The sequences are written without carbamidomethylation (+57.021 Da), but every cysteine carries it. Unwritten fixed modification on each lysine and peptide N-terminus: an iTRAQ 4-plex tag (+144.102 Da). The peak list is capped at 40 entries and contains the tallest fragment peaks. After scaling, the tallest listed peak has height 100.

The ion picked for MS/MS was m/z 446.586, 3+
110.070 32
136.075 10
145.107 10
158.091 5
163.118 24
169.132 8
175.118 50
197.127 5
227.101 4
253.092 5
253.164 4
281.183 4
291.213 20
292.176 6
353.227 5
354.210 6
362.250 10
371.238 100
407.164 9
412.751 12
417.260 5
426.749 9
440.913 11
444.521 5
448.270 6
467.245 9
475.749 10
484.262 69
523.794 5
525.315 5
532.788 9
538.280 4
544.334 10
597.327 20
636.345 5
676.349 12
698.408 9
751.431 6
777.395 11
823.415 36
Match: FLRPGHDPVR, almost certain
Mods: only the fixed ones | Share of listed intensity explained: 66% | Bond coverage: 6 of 9 | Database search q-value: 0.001 | Source protein: LLGL scribble cell polarity complex component 2 (LLGL2, Q6P1M3) | Location: 4-13
Fragment ions:
  371.238 y3
  484.262 b7^2+
  175.118 y1
  110.070 imm H
  777.395 y7
  440.913 precursor-NH3^3+
  544.334 b3-NH3
  475.749 b7-NH3^2+
  145.107 tag ion
  407.164 int. PGHD
  426.749 b6^2+
  698.408 b5-NH3
  532.788 b8^2+
  169.132 int. PV-CO
  354.210 y3-NH3
  292.176 b1
  197.127 int. PV
  253.092 int. HD
  523.794 y9^2+
  158.091 y1-NH3
  353.227 y3-H2O
  281.183 b3^2+

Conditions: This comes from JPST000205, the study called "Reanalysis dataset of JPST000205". Sampled organism(s): Homo sapiens. The sample: strain: HCT116; material: cells; health: colorectal cancer; itraq mix: metastatic clone (116, 117) vs non-metastatic parent clone (114, 115). The digest was prepared with trypsin. The data come from LTQ Orbitrap Velos.